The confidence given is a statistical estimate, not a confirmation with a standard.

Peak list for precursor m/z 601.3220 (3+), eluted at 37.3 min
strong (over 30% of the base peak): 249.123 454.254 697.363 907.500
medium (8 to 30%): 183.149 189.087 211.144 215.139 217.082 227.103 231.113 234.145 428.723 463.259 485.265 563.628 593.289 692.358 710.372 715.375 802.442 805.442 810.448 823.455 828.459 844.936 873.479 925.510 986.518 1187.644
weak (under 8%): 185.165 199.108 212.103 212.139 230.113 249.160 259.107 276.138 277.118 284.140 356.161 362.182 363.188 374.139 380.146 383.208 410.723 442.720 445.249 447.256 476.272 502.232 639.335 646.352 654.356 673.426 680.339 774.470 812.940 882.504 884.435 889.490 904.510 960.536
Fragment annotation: [(697.363, "b12-NH3++"), (805.442, "y8+"), (692.358, "y7+"), (1187.644, "y11+"), (183.149, "a2+"), (593.289, "y6+"), (563.628, "y15+++"), (844.936, "y15++"), (234.145, "y2+"), (211.144, "b2+"), (904.510, "y9+"), (374.139, "int PEM[Oxidation]"), (502.232, "int PEM[Oxidation]K"), (383.208, "int PWV"), (812.940, "y15-CH4SO++")]
Match: IPEM[Oxidation]KPWVIVSNGTSK, probability 99%
PTMs: oxidation on M4
Theoretical neutral mass: 1800.9444 Da
Precursor error: -0.1 ppm
Matched intensity: 29%
Bond coverage: 8 of 15
Taxon: Chlorobaculum tepidum
Precursor neutral mass: 1800.944 Da

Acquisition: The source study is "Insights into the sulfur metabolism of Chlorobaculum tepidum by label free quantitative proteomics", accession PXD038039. organism=Chlorobaculum tepidum TLS. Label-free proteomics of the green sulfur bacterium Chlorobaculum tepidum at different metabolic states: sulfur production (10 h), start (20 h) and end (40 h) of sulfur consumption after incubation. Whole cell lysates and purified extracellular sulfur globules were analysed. Digest: trypsin. The technique used to fragment the peptides was HCD.